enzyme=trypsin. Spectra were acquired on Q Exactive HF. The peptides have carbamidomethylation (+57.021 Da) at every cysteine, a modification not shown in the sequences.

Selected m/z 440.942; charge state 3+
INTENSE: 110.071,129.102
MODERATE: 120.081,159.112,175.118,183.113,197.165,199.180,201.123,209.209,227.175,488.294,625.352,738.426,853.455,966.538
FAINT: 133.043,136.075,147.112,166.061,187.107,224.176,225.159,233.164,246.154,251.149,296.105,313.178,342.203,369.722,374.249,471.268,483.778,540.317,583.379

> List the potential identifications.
{"KLILDLHNKAR": 0.99}

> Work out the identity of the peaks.
175.12: y1, 246.15: y2, 374.25: y3, 488.29: y4, 625.35: y5, 313.18: y5++, 738.43: y6, 369.72: y6++, 853.46: y7, 966.54: y8, 483.78: y8++, 540.32: y9++, 583.38: b5, 471.27: y4-NH3, 224.18: b2-H2O, 225.16: b2-NH3, 199.18: internal LI-CO, 227.18: internal LI, 251.15: internal LH, 342.20: internal ILD, 110.07: immonium H

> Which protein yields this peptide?
Cysteine-rich venom protein (A0A646QI21, Hemiscolopendra marginata), residues 37 to 47; it is shared, with other genes numbering 7.